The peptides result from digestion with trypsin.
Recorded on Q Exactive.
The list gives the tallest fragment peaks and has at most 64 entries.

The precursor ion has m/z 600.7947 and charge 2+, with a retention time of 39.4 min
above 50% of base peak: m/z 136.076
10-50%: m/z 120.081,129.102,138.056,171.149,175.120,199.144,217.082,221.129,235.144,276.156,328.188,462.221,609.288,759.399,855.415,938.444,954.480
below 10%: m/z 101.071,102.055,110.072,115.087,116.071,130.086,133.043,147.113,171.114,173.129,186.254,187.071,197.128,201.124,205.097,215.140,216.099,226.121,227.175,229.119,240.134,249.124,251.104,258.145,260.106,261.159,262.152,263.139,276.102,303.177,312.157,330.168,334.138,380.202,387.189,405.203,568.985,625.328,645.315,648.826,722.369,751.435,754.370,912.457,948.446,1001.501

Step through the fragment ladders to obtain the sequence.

For the precursor at m/z 600.7947 in charge state 2+, the neutral mass is 1199.575 Da.

y ladder, starting at 19.018 for water plus a proton, read from the C-terminus:
y1 147.113: +128.095 = K
y2 276.156: +129.043 = E
y3 405.203: +129.047 = E
y4 462.221: +57.018 = G
y5 609.288: +147.067 = F
y6 722.369: +113.081 = L/I
y8 938.444: +216.075 = possibly D + T, or E + S
How far from the last y ion to MH+? 262.14 = possibly V + Y

That gives [262.14][216.075]LFGEEK; these steps do not settle the rest. Leu and Ile weigh the same, so both are written L.

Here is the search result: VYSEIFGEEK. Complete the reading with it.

262.14 = VY (calculated 262.132)
216.075 = SE (calculated 216.075)
Its calculated mass is 1199.571 Da, and the precursor gives 1199.575.

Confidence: 0.99
Ions assigned: 147.113 y1, 276.156 y2, 405.203 y3, 462.221 y4, 609.288 y5, 722.369 y6, 938.444 y8, 263.139 b2, 129.102 y1-H2O, 130.086 y1-NH3, 258.145 y2-H2O, 387.189 y3-H2O, 235.144 a2, 187.071 int. GE, 205.097 int. FG, 217.082 int. SE, 251.104 int. YS, 261.159 int. IF, 312.157 int. SEI-H2O, 330.168 int. SEI, 334.138 int. FGE, 102.055 immonium E, 120.081 immonium F, 136.076 immonium Y